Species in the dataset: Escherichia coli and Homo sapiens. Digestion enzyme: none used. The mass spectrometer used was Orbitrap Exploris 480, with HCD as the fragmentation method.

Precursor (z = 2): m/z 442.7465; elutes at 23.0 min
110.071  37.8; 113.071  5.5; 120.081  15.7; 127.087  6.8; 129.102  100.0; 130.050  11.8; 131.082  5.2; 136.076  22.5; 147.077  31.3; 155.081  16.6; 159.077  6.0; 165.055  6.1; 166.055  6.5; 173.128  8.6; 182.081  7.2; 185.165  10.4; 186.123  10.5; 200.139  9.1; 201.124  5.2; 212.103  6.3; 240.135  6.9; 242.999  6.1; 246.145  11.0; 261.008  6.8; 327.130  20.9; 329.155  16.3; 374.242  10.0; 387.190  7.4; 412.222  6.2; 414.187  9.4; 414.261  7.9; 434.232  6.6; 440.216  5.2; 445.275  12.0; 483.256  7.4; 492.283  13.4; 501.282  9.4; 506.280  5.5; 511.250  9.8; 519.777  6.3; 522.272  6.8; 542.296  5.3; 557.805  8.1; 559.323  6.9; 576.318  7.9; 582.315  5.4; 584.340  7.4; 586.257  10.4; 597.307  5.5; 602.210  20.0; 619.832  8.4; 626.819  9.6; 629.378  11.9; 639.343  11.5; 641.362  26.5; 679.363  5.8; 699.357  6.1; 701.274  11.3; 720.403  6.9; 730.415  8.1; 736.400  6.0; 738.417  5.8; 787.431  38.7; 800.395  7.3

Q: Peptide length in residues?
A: A total of 9 residues.

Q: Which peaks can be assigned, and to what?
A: [(787.431, "y8"), (147.077, "y1"), (327.130, "b4"), (155.081, "b2"), (445.275, "y4"), (130.050, "y1-NH3"), (639.343, "b7"), (246.145, "y2"), (374.242, "y3"), (511.250, "b6"), (730.415, "y7"), (483.256, "a6"), (720.403, "b8-H2O"), (127.087, "a2"), (434.232, "precursor-NH3(2+)"), (212.103, "b3"), (412.222, "a5"), (738.417, "b8"), (440.216, "b5")]

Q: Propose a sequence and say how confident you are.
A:
- PGGDLAKVQ (prob. 0.99)

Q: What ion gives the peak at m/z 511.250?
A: m/z 511.250 is labelled b6, which refers to the first 6 residues (PGGDLA), charge 1+.

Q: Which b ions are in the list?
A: b2, b3, b4, b5, b6, b7 and b8.

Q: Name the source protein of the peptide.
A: Tubulin alpha-1A chain (TUBA1A, Q71U36, Homo sapiens), residues 364 to 372; it is shared, with other genes numbering 6.